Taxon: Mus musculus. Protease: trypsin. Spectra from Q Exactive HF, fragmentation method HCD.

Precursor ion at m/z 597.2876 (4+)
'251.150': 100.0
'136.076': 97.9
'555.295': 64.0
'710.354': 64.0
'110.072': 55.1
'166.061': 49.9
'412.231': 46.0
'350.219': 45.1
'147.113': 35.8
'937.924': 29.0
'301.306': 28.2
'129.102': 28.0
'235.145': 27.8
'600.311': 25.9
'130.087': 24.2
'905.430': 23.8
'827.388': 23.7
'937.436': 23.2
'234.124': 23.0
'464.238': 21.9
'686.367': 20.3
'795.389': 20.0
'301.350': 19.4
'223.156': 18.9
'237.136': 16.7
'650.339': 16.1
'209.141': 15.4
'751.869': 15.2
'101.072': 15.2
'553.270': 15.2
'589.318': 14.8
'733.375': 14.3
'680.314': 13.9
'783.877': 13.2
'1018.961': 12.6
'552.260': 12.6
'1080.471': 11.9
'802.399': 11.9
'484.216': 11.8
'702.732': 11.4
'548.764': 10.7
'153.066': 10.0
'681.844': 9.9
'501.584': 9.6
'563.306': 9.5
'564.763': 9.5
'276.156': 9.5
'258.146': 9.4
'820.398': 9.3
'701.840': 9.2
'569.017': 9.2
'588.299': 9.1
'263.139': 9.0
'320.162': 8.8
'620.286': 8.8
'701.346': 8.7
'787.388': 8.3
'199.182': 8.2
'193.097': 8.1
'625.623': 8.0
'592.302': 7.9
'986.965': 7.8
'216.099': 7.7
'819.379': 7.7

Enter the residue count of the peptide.
A total of 21 residues.

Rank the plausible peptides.
* IHVYGYSM(ox)GYGRAQHSVSTEK (prob. 99%)

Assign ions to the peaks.
immonium Q = 101.072, immonium H = 110.072, y1-H2O = 129.102, y1-NH3 = 130.087, immonium Y = 136.076, y1 = 147.113, internal-HV-CO = 209.141, a2 = 223.156, internal-HV = 237.136, b2 = 251.150, y2-H2O = 258.146, y7+++ = 263.139, y2 = 276.156, internal-VYG = 320.162, b3 = 350.219, y4 = 464.238, b8++ = 484.216, y5 = 563.306, y20++++ = 569.017, y11++ = 600.311, y6 = 650.339, y12++ = 681.844, y13-H2O++ = 701.346, y13-NH3++ = 701.840, y13++ = 710.354, b6 = 733.375, y14-CH4SO++ = 751.869, y14++ = 783.877, y7 = 787.388, y15-CH4SO++ = 795.389, b7-H2O = 802.399, b7 = 820.398, y15++ = 827.388, y17-CH4SO++ = 905.430, y17++ = 937.436, y18-CH4SO++ = 986.965, y18++ = 1018.961